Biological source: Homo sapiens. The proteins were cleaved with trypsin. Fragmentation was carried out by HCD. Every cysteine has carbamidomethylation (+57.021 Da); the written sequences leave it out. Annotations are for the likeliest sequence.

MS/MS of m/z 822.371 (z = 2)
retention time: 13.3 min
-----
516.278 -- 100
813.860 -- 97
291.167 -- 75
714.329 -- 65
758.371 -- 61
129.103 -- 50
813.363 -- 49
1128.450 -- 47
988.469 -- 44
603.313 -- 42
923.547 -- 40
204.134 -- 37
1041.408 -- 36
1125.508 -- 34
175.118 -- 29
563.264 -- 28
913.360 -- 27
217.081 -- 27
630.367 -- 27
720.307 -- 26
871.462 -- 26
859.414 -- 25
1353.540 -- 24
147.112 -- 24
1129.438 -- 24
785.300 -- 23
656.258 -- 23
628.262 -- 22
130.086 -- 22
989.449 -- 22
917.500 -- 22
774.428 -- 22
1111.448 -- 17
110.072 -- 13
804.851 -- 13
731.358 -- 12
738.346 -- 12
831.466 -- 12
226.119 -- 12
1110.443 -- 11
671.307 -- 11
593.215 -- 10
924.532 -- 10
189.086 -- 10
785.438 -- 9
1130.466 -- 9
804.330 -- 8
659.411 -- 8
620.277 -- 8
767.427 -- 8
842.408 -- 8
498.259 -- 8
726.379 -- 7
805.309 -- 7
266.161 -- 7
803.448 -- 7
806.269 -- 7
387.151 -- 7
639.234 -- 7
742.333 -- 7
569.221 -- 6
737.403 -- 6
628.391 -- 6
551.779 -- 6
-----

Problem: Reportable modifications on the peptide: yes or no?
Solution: None to report.

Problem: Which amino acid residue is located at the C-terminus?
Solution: Residue: lysine (K).

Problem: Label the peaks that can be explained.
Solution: 147.112 -> y1; 204.134 -> y2; 291.167 -> y3; 516.278 -> y5; 603.313 -> y6; 731.358 -> y7; 859.414 -> y8; 988.469 -> y9; 1125.508 -> y10; 563.264 -> y10(2+); 714.329 -> y13(2+); 217.081 -> b2; 656.258 -> b6; 785.300 -> b7; 913.360 -> b8; 1041.408 -> b9; 1128.450 -> b10; 1353.540 -> b12; 129.103 -> y1-H2O; 130.086 -> y1-NH3; 498.259 -> y5-H2O; 842.408 -> y8-NH3; 387.151 -> b4-H2O; 639.234 -> b6-NH3; 1110.443 -> b10-H2O; 1111.448 -> b10-NH3; 189.086 -> a2; 628.262 -> a6; 813.363 -> prec-H2O(2+); 813.860 -> prec-NH3(2+); 226.119 -> internal PQ; 110.072 -> Imm-H

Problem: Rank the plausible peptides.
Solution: SESTNHEQQSPQSGK - 0.99

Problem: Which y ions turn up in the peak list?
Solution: y1, y2, y3, y5, y6, y7, y8, y9, y10 and y13.